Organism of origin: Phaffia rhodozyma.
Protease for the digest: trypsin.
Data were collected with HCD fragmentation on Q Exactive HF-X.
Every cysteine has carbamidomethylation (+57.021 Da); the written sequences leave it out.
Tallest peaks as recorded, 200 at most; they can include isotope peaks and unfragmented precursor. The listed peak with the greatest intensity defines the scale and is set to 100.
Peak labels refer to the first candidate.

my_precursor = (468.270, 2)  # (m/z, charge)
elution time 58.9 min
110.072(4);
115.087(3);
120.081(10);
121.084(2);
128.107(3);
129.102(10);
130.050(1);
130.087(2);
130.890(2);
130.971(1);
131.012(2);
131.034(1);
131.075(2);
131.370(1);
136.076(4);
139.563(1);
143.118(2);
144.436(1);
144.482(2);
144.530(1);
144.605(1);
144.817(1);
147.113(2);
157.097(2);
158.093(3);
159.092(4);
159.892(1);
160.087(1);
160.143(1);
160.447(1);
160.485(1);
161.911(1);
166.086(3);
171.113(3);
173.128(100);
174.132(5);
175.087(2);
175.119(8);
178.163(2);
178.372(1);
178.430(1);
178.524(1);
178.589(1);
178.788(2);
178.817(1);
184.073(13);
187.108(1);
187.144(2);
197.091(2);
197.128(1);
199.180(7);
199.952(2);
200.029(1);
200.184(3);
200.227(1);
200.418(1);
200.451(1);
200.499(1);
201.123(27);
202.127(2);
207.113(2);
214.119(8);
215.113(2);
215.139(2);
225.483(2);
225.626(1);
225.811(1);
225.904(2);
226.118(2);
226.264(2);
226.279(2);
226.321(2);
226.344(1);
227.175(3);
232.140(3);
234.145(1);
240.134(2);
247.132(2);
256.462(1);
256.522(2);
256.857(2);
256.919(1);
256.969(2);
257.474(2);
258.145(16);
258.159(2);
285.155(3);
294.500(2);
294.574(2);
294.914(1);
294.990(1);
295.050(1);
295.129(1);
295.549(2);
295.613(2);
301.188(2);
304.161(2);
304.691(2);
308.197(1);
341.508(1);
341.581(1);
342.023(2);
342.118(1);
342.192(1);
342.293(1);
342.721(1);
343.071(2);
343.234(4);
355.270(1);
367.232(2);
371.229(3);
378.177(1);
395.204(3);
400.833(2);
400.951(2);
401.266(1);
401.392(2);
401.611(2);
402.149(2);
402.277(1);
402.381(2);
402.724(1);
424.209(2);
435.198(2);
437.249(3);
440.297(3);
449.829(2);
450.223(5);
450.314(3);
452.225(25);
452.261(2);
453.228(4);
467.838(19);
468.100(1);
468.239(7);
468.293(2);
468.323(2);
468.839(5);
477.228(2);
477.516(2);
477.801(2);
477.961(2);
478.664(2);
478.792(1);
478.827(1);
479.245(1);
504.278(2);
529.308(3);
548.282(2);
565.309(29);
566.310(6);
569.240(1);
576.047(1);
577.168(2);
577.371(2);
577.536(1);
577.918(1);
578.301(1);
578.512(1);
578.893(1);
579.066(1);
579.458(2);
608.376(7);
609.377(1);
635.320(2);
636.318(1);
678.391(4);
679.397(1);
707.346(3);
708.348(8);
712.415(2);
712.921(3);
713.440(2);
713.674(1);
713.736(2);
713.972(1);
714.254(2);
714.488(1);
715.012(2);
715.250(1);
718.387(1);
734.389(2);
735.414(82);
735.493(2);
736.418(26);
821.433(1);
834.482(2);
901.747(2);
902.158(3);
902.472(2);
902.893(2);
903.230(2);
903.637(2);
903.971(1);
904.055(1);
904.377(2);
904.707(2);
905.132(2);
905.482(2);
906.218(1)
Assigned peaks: [(129.102, "internal VG-CO"), (136.076, "immonium Y"), (143.118, "internal GL-CO"), (157.097, "internal VG"), (158.093, "y1-NH3"), (171.113, "internal GL"), (173.128, "a2"), (174.132, "a2 M+1"), (175.119, "y1"), (199.180, "internal LL-CO"), (200.184, "internal LL-CO M+1"), (201.123, "b2"), (202.127, "b2 M+1"), (215.113, "y2-NH3"), (227.175, "internal LL"), (232.140, "y2"), (240.134, "b3-H2O"), (258.145, "b3"), (343.234, "a4"), (371.229, "b4"), (378.177, "y3-NH3"), (395.204, "y3"), (435.198, "y4-NH3"), (452.225, "y4"), (453.228, "y4 M+1"), (548.282, "y5-NH3"), (565.309, "y5"), (566.310, "y5 M+1"), (678.391, "y6"), (679.397, "y6 M+1"), (718.387, "y7-NH3"), (735.414, "y7"), (736.418, "y7 M+1"), (834.482, "y8")]
ID: TVGLLGYGR
How sure: 99%
Elemental formula: C42H70N12O12 | Calculated mass: 934.5236 Da | Cleavages seen: 8 of 8 | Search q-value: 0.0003 | From protein: D-3-phosphoglycerate dehydrogenase, D-isomer-specific 2-hydroxy acid dehydrogenase superfamily (A0A0F7SSJ9) | Taxon: Phaffia rhodozyma | Measured neutral mass: 934.525 Da